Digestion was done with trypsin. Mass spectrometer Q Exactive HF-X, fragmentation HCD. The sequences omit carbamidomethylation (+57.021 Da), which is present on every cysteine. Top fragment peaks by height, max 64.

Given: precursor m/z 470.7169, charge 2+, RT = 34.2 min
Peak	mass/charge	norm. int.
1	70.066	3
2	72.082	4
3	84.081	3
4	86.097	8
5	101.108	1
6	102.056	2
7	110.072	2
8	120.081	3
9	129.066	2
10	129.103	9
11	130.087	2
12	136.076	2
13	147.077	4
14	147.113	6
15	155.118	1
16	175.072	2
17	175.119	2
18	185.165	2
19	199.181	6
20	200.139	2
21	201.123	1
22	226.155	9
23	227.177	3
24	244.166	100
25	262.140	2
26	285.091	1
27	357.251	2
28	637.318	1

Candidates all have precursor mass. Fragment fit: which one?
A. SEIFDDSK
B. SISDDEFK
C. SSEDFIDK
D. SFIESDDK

The peptide is SSEDFIDK (C). Compare the matched b and y ions: 1 for A, 2 for B, 4 for C and 2 for D.

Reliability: confident
Annotation: [(147.113, "y1"), (262.140, "y2"), (637.318, "y5"), (175.072, "b2"), (129.103, "y1-H2O"), (130.087, "y1-NH3"), (147.077, "a2"), (84.081, "immonium K-NH3"), (86.097, "immonium L/I"), (101.108, "immonium K"), (102.056, "immonium E"), (120.081, "immonium F")]